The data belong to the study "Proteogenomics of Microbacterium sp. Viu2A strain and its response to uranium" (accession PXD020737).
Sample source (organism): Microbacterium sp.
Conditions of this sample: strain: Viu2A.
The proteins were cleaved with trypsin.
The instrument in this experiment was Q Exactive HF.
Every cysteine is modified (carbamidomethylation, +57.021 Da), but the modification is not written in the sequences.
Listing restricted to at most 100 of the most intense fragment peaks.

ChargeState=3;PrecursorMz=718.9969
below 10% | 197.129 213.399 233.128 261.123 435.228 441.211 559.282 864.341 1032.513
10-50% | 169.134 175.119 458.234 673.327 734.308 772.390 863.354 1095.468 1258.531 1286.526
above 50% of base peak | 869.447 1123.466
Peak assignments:
y1 175.119
y4 458.234
y5 559.282
y6 673.327
y7 772.390
y8 869.447
y8²⁺ 435.228
y9 1032.513
b6 734.308
b7 863.354
b9 1123.466
b10 1286.526
y4-NH3 441.211
a9 1095.468
a10 1258.531
int(PV-CO) 169.134
int(PV) 197.129
int(PY-CO) 233.128
int(PY) 261.123
Best match: FAERDDEPYYPVNTPADR (0.99)
Mods: none | Theoretical neutral mass: 2153.9654 Da | Explained intensity: 98% | Cleavages seen: 9 of 17 | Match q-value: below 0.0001 | Observed mass: 2153.969 Da | Order not fixed by the main ion series: F1-D6, P8-Y9, P15-D17